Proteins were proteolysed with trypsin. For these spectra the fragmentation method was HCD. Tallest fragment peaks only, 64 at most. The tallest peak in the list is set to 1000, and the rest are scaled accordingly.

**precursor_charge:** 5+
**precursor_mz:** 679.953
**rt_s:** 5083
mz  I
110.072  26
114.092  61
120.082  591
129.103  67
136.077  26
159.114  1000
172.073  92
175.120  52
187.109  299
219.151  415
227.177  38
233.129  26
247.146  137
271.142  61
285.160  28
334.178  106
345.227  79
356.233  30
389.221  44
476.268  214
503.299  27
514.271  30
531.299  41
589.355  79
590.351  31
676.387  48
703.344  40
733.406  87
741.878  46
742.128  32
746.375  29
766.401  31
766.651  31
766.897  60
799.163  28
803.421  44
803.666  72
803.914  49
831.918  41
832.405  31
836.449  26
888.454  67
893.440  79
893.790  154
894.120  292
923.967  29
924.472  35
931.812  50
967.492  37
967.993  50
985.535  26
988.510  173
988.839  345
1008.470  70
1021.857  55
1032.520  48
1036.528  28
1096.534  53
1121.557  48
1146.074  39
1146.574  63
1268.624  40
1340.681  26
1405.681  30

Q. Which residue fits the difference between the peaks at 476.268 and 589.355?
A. Difference 113.087, in line with leucine or isoleucine (L/I) (residue mass 113.084).

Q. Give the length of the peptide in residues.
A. Its length is 30 residues.

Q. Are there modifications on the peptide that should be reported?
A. Yes, the peptide has carbamidomethylation on C23.

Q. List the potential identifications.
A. SVFVGNLPYKVEESAIEKHFLDC(+57.02)GSIMAVR
Confidence in the match: 99%

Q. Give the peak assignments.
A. a2 (159.114) | immonium F (120.082) | internal VF-CO (219.151) | y26^3 isotope (988.839) | b2 (187.109) | y23^3 isotope (894.120) | y4 (476.268) | y26^3 (988.510) | y23^3 (893.790) | internal VF (247.146) | b3 (334.178) | internal GN (172.073) | y7 (733.406) | y3 (345.227) | y8 (893.440) | y5 (589.355) | y9 (1008.470) | y15^2 (888.454) | y20^2 isotope (1146.574) | internal VGN (271.142) | b14-NH3^2 (766.897) | y19^2 (1096.534) | y1 (175.120) | y17^2 isotope (967.993) | y10 (1121.557) | y6 (676.387) | internal PYK (389.221) | y14^2 (831.918) | y12^2 (703.344) | y11 (1268.624) | y20^2 (1146.074) | y17^2 (967.492) | y16^2 isotope (924.472) | b14-H2O^2 (766.401) | y12 (1405.681) | internal PYKVEE (746.375) | y16^2 (923.967) | internal GNL (285.160) | immonium H (110.072) | immonium Y (136.077)

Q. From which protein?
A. RNA-binding protein 34 (RBM34, P42696), residues 288 to 317.

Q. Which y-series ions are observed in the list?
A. y1, y3, y4, y5, y6, y7, y8, y9, y10, y11, y12, y14, y15, y16, y17, y19, y20, y23 and y26.

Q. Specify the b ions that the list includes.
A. b2 and b3.